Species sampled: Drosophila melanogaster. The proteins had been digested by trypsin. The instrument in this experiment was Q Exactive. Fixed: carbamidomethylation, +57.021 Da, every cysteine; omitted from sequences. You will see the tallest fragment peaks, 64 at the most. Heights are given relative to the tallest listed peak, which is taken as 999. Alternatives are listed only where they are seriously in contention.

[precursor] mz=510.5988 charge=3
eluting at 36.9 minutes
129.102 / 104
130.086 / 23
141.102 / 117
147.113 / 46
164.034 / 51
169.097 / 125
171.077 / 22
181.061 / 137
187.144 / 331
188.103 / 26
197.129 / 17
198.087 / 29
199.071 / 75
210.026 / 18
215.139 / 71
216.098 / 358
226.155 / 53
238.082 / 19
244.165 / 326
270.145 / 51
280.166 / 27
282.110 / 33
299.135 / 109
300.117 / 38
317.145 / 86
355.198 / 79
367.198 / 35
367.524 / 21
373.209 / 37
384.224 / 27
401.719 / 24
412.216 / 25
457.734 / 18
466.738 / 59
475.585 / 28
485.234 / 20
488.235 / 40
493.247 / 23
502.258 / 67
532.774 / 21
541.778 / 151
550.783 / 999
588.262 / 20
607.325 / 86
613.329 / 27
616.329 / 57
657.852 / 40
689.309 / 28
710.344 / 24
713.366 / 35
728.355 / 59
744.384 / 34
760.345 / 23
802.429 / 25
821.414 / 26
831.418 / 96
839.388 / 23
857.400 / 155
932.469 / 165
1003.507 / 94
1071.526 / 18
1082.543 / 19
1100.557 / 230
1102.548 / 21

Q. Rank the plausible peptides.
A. SQTLPATSQKDEPK - near certain, 99%

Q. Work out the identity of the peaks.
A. 147.113 y1 | 244.165 y2 | 373.209 y3 | 488.235 y4 | 616.329 y5 | 744.384 y6 | 831.418 y7 | 932.469 y8 | 466.738 y8²⁺ | 1003.507 y9 | 502.258 y9²⁺ | 1100.557 y10 | 550.783 y10²⁺ | 607.325 y11²⁺ | 657.852 y12²⁺ | 216.098 b2 | 317.145 b3 | 129.102 y1-H2O | 130.086 y1-NH3 | 226.155 y2-H2O | 355.198 y3-H2O | 457.734 y8-H2O²⁺ | 493.247 y9-H2O²⁺ | 1082.543 y10-H2O | 541.778 y10-H2O²⁺ | 713.366 y13-NH3²⁺ | 198.087 b2-H2O | 199.071 b2-NH3 | 299.135 b3-H2O | 300.117 b3-NH3 | 412.216 b4-H2O | 188.103 a2 | 141.102 internal-PA-CO | 169.097 internal-PA | 187.144 internal-TL-CO | 197.129 internal-TL-H2O | 215.139 internal-TL | 270.145 internal-PAT | 485.234 internal-PATSQ | 613.329 internal-PATSQK

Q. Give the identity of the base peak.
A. The ion at m/z 550.783 is y10²⁺, corresponding to the last 10 residues (PATSQKDEPK), charge 2+.

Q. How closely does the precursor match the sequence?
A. Calculation gives m/z 510.5984, hence an error of +0.8 ppm.

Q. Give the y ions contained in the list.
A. y1, y2, y3, y4, y5, y6, y7, y8, y9, y10, y11 and y12.